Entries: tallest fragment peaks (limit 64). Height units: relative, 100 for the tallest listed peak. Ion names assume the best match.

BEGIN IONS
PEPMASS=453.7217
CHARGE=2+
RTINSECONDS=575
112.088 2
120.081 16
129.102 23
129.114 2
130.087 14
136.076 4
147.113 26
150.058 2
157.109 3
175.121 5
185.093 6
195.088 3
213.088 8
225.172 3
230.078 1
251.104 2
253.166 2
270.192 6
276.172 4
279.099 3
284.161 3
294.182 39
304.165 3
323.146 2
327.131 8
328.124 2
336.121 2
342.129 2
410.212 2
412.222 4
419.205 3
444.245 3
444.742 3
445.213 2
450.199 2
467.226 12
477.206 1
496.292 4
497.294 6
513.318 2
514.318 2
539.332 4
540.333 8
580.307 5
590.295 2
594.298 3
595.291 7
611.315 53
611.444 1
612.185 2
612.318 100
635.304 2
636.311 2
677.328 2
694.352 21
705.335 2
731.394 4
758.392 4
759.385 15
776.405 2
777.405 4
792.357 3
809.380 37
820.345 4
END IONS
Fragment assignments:
m/z 175.121: y1 +R
m/z 304.165: y2 +E
m/z 467.226: y3 +Y
m/z 580.307: y4 +I
m/z 694.352: y5 +N
m/z 809.380: y6 +D
m/z 213.088: b2 +PD
m/z 327.131: b3 +N
m/z 157.109: y1-18
m/z 450.199: y3-17
m/z 677.328: y5-17
m/z 792.357: y6-17
m/z 185.093: a2
m/z 445.213: precursor-17^2
m/z 112.088: immonium R-17
m/z 129.114: immonium R
m/z 136.076: immonium Y
Assignment: PDNIYER
Chance of being right: 99%
Modifications: none; Monoisotopic mass: 905.4243 Da; Matched intensity: 24%; Backbone bonds with an ion: 6 of 6; Precursor neutral mass: 905.429 Da; Residues the ladder does not order: none

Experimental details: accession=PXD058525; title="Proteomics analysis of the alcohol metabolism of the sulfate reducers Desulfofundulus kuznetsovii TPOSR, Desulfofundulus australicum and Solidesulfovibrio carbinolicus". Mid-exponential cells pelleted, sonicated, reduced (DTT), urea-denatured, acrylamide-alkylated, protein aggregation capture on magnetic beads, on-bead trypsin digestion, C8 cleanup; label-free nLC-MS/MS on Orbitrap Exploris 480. Experimental condition: organism: Desulfofundulus kuznetsovii; strain: TPOSR; material: cells; genotype: wild type; treatment: electron donor: lactate (control); dose: 20 mM; time: mid-exponential phase; setting: 55 °C. The peptides result from digestion with trypsin. Acquired on Orbitrap Exploris 480 with HCD.